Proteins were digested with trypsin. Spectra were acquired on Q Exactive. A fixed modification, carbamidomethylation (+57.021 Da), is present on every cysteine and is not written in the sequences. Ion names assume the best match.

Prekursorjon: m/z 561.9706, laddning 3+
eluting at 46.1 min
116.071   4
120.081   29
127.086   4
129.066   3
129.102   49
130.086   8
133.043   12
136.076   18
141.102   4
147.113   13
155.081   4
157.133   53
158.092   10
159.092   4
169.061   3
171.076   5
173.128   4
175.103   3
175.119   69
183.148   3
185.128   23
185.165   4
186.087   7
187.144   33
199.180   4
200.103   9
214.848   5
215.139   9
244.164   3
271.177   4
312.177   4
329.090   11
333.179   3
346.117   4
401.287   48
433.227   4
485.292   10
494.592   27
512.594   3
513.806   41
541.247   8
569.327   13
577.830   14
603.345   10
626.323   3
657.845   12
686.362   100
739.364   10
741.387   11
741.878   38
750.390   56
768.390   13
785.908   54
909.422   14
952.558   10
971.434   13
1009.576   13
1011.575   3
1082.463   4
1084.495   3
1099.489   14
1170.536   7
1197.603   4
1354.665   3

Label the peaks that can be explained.
175.12 [y1], 401.29 [y3], 603.35 [y5], 485.29 [y8++], 513.81 [y9++], 577.83 [y10++], 657.85 [y11++], 686.36 [y12++], 750.39 [y13++], 785.91 [y14++], 185.13 [b2], 158.09 [y1-NH3], 271.18 [y2-NH3], 952.56 [y8-NH3], 1009.58 [y9-NH3], 569.33 [y10-NH3++], 741.39 [y13-H2O++], 741.88 [y13-NH3++], 157.13 [a2], 127.09 [GP-CO internal], 155.08 [GP internal], 186.09 [QG internal], 200.10 [AQ internal], 346.12 [QGC internal], 133.04 [imm(C(cam))]

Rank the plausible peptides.
LAQGCQGPLRSDLLR, 99%

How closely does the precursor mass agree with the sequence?
The m/z should be 561.9702 in theory, so the error is +0.8 ppm.

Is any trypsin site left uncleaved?
The count is 1, after R10.

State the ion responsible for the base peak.
Ion y12++ is the peak at m/z 686.362: the last 12 residues (GCQGPLRSDLLR), charge 2+.

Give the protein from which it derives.
Vinculin (DPMN_012852, A0A9D4N7T8), residues 402 to 416.